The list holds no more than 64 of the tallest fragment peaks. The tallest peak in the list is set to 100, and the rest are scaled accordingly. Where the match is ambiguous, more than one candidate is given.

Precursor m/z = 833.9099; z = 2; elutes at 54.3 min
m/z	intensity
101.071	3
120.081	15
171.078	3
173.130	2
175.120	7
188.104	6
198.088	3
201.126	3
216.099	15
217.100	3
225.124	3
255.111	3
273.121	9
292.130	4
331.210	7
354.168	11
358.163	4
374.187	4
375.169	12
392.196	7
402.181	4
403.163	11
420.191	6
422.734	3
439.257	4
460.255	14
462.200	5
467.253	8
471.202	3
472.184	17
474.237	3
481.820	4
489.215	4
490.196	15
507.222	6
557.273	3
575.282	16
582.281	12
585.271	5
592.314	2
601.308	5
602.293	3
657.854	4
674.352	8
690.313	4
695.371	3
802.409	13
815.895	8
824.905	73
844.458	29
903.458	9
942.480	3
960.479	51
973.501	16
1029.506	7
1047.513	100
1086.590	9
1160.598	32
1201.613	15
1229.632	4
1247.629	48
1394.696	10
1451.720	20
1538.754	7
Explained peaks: 175.120 y1; 331.210 y3; 460.255 y4; 575.282 y5; 674.352 y6; 802.409 y7; 903.458 y8; 960.479 y9; 1047.513 y10; 1160.598 y11; 1247.629 y12; 1394.696 y13; 1451.720 y14; 1538.754 y15; 216.099 b2; 273.121 b3; 420.191 b4; 507.222 b5; 557.273 y5-H2O; 1029.506 y10-H2O; 198.088 b2-H2O; 255.111 b3-H2O; 402.181 b4-H2O; 403.163 b4-NH3; 489.215 b5-H2O; 490.196 b5-NH3; 602.293 b6-H2O; 690.313 b7-NH3; 101.071 a1; 188.104 a2; 392.196 a4; 824.905 precursor-H2O++; 173.130 internal-SL-CO; 201.126 internal-SL; 292.130 internal-SGF; 120.081 immonium F
Top candidate: QSGFSLSGTQVDEGVR
Match probability: 99%
Elemental formula: C69H111N21O27
Calculated monoisotopic mass: 1665.7958 Da
Precursor error: +5.6 ppm
Cleavages seen: 14 of 15
Protein match: Dihydropyrimidinase-related protein 3 (DPYSL3, Q14195)
Residues: 535-550
Taxon: Homo sapiens
Neutral mass: 1665.805 Da

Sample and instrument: Organism(s): Homo sapiens. Fragmentation | HCD.